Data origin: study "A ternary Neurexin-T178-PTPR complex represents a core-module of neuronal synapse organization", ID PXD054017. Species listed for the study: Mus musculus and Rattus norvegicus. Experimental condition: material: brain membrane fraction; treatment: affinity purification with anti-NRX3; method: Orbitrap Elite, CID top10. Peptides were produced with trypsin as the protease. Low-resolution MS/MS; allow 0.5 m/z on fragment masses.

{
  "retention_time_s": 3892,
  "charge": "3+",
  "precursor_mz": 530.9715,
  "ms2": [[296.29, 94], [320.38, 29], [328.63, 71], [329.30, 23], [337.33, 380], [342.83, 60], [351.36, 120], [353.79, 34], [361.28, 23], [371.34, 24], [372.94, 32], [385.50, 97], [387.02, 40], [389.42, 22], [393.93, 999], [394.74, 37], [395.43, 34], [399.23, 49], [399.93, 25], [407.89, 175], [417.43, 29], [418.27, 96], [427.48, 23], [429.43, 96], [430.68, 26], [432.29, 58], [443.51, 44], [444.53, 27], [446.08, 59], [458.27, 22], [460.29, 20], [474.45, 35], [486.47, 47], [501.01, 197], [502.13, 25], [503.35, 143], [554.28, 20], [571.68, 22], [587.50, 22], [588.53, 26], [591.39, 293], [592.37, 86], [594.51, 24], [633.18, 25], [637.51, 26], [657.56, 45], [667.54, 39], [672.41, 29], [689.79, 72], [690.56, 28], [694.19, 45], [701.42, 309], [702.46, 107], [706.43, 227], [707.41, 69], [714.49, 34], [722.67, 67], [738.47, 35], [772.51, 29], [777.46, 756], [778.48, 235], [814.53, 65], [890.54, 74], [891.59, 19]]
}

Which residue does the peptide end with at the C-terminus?
K (lysine).

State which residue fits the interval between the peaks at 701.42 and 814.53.
Spacing 113.11 -> leucine or isoleucine (L/I), residue mass 113.08.

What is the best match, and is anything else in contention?
1) FGLRNIIADPVTFK (99%)

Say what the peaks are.
y5^2+ (296.29), b6^2+ (351.36), b7^2+ (407.89), b9^2+ (501.01), y5 (591.39), y5 iso1 (592.37), y11^2+ (637.51), b6 (701.42), b6 iso1 (702.46), y6 (706.43), y6 iso1 (707.41), y7 (777.46), y7 iso1 (778.48), b7 (814.53), y8 (890.54), y8 iso1 (891.59)

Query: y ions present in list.
y5, y6, y7, y8 and y11.

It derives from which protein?
Neurexin-3 (Nrxn3, Q6P9K9, Mus musculus), residues 863 to 876; it is shared, with other genes numbering 3.

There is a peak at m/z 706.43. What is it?
Peak at m/z 706.43, assigned y6: the last 6 residues (DPVTFK), charge 1+.